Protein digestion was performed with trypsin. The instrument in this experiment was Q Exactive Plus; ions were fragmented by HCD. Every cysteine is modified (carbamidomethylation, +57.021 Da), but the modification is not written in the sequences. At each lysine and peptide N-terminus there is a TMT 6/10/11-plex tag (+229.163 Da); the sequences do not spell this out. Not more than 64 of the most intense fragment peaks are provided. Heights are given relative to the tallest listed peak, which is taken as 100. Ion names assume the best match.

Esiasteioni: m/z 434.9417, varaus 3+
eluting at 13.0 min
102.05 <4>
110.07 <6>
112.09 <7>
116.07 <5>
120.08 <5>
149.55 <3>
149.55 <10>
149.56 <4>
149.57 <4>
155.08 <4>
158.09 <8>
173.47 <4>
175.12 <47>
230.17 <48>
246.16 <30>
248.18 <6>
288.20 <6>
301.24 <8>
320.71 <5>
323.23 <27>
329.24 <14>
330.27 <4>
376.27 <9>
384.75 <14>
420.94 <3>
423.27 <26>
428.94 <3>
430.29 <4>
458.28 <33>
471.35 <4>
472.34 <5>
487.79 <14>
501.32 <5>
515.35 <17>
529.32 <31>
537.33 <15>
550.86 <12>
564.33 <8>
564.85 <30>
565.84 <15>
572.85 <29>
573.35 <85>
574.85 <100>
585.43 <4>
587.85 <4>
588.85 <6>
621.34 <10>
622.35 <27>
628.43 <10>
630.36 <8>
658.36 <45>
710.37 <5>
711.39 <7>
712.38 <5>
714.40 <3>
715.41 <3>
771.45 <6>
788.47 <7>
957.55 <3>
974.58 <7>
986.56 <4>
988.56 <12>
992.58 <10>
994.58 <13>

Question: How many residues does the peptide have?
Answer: Length: 7 residues.

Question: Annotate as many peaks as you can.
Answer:
  175.12 y1
  323.23 y3^2
  423.27 y5^2
  974.58 y6
  487.79 y6^2
  329.24 b1
  458.28 b2
  529.32 b3
  658.36 b4
  771.45 b5
  564.85 b6^2
  158.09 y1-NH3
  515.35 y2-NH3
  628.43 y3-NH3
  957.55 y6-NH3
  301.24 a1
  430.29 a2
  501.32 a3
  630.36 a4
  428.94 parent-H2O^3
  102.05 imm E
  112.09 imm R-NH3
  230.17 cleaved tag

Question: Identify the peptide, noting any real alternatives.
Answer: VEAELKR [near certain]

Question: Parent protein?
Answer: DNA replication licensing factor MCM5 (CTHT_0028550, G0S7R5, Chaetomium thermophilum), residues 641 to 647.

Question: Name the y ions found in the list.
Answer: y1, y3, y5 and y6.

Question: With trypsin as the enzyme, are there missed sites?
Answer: After K6; 1 in total.

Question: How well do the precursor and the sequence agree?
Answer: Calculation gives m/z 434.9430, hence an error of -3.1 ppm.